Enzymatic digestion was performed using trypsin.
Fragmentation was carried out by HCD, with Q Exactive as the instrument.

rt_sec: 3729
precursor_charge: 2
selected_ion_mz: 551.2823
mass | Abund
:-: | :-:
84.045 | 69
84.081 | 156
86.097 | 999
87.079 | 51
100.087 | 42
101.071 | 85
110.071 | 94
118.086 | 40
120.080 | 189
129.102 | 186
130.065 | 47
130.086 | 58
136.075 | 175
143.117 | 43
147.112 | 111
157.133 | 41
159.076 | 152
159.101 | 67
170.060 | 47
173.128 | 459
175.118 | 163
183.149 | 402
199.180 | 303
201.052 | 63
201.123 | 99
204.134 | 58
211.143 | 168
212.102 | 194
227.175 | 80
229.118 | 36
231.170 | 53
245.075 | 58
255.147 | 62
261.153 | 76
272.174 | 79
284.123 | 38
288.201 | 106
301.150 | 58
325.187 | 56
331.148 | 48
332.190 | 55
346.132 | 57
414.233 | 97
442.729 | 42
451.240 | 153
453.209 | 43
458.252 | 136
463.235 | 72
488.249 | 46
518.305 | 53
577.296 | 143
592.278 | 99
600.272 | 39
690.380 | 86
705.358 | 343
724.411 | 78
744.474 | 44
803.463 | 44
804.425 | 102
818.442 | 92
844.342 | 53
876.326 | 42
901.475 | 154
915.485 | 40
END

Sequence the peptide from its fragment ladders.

The precursor appears at m/z 551.2823 with charge 2+; its neutral mass is 1100.550 Da.

y series, C-terminal residue first, counted from water plus a proton (19.018):
y1 147.112: +128.094 = K
y2 204.134: +57.022 = G
y3 261.153: +57.019 = G
y4 332.190: +71.037 = A
y5 463.235: +131.045 = M
y6 592.278: +129.043 = E
y7 705.358: +113.080 = L/I
y8 818.442: +113.084 = L/I
y9 915.485: +97.043 = P
Between the last y ion and the whole peptide (MH+): 186.07 = maybe W, or A + D, or E + G; order not shown

So far the sequence reads <186.07>PLLEMAGGK, with masses in place of the unread parts. Any L could be I.

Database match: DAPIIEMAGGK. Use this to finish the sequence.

186.07 = DA (calculated 186.064)
Total: 1100.554 Da calculated, 1100.550 Da from the precursor.

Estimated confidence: 99%
What each peak is:
- y1, 147.112
- y2, 204.134
- y3, 261.153
- y4, 332.190
- y5, 463.235
- y6, 592.278
- y7, 705.358
- y8, 818.442
- y9, 915.485
- y9^2+, 458.252
- b3, 284.123
- y1-18, 129.102
- y1-17, 130.086
- a2, 159.076
- imm(E-18), 84.045
- imm(K-17), 84.081
- imm(L/I), 86.097